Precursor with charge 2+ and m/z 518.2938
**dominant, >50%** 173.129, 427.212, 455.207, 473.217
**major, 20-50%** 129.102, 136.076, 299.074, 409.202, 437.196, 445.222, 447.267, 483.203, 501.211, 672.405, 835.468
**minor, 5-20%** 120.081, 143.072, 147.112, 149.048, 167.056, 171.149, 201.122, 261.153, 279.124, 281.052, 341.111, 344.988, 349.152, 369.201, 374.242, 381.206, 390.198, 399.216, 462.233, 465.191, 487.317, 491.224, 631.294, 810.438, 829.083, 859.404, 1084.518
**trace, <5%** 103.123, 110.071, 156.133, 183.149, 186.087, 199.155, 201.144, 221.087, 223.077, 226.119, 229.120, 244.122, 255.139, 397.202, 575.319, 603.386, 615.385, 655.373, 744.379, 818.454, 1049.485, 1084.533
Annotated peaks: y1 +K (147.112) | y2 +N (261.153) | y3 +L (374.242) | y4 +L (487.317) | y5 +Q (615.385) | y6 +G (672.405) | y7 +Y (835.468) | b2 +SL (201.122) | y1-H2O (129.102) | y6-NH3 (655.373) | y7-NH3 (818.454) | a2 (173.129) | int(YGQ) (349.152) | int(LYGQ) (462.233) | immonium Y (136.076)
Leading candidate: SLYGQLLNK
Posterior probability: 99%
Elemental formula: C47H78N12O14
Theoretical neutral mass: 1034.5760 Da
Matched intensity: 28%
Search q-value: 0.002
Observed mass: 1034.573 Da
Peptide ends: one end was not made by the enzyme
Stretches of unproven order: S1-L2

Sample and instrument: Peptides were generated by digestion with trypsin.